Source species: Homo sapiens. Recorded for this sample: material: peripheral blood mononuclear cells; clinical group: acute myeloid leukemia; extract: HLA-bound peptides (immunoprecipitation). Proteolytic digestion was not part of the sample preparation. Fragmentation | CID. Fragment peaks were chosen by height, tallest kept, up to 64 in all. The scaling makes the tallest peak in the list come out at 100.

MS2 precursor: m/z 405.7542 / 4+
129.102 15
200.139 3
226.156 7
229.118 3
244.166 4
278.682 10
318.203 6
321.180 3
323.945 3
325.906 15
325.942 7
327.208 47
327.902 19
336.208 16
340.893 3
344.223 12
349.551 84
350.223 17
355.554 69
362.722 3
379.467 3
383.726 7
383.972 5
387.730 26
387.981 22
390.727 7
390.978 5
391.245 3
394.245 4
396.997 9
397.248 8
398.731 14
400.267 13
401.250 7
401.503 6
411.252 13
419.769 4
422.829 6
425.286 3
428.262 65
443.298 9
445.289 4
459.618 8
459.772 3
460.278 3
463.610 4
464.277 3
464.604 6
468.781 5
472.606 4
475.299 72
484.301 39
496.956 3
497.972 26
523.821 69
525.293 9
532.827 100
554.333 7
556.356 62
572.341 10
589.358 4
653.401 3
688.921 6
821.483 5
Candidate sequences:
1. RLSAKPPAKVEAKPK, firm
PTMs: none; Formula: C73H130N22O19; Calculated monoisotopic mass: 1618.9883 Da; Share of listed intensity explained: 67%; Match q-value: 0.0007; Protein: Non-histone chromosomal protein HMG-14 (HMGN1, P05114); Position in protein: 23-37; Observed mass: 1618.988 Da; Order taken from the database: R1-A4, P7-A8, A12-K13, P14-K15
Ions assigned: y2+ 244.166; y4+ 443.298; y5+ 572.341; y6++ 336.208; y9++ 484.301; y10++ 532.827; y10+++ 355.554; b4+ 428.262; b5+ 556.356; b5++ 278.682; b6++ 327.208; b8++ 411.252; b9++ 475.299; b10+++ 350.223; b11++ 589.358; b13++ 688.921; b13+++ 459.618; y1-H2O+ 129.102; y2-H2O+ 226.156; y4-H2O+ 425.286; y5-H2O+ 554.333; y10-H2O++ 523.821; b6-H2O++ 318.203; a4+ 400.267; p-H2O++++ 401.250; internal-AK 200.139; internal-VE 229.118; internal-AKPP 394.245; p-H2O++++ M+1 401.503